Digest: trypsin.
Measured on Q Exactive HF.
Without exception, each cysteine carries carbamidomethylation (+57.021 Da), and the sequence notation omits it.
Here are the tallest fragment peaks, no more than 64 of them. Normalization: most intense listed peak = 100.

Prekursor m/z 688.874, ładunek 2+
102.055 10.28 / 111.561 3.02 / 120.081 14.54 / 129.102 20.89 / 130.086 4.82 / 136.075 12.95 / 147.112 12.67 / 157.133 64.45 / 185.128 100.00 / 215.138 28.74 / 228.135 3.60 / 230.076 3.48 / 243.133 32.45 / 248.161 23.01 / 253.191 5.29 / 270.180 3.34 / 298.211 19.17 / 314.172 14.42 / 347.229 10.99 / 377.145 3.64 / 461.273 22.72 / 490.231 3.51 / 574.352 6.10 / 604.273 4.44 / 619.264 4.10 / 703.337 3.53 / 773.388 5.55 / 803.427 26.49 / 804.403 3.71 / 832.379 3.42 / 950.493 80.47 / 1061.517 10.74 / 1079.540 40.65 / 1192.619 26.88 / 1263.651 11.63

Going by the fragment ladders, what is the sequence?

For the precursor at m/z 688.874 in charge state 2+, the neutral mass is 1375.733 Da.

y ions, from the C-terminus, starting at water plus a proton (19.018):
y1 147.112: +128.094 = K
y2 248.161: +101.049 = T
y3 347.229: +99.068 = V
y4 461.273: +114.044 = N
y5 574.352: +113.079 = L/I
y7 803.427: +229.075 = a gap that fits D + N (order open)
y8 950.493: +147.066 = F
y9 1079.540: +129.047 = E
y10 1192.619: +113.079 = L/I
y11 1263.651: +71.032 = A
What remains between the final y ion and the whole peptide (MH+)? 113.09 = L/I

b series from the N-terminal end, starting value H+ (1.007):
b2 185.128: +184.121 = a gap that fits A + L/I (order open)
b3 298.211: +113.083 = L/I

Partial sequence: LALEF[229.075 Da]LNVTK. L = Leu or Ile.

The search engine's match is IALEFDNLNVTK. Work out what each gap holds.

229.075 Da is DN, whose residues add up to 229.070.
Calculated mass 1375.735 Da; observed 1375.733 Da.

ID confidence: 99%
Fragment matches: {"102.06": "imm. E", "120.08": "imm. F", "129.10": "y1-H2O", "130.09": "y1-NH3", "147.11": "y1", "157.13": "a2", "185.13": "b2", "215.14": "internal LE-CO", "228.14": "internal NL", "230.08": "internal DN", "243.13": "internal LE", "248.16": "y2", "298.21": "b3", "314.17": "internal ALE", "347.23": "y3", "377.15": "internal FDN", "461.27": "y4", "490.23": "internal FDNL", "574.35": "y5", "803.43": "y7", "950.49": "y8", "1061.52": "y9-H2O", "1079.54": "y9", "1192.62": "y10", "1263.65": "y11"}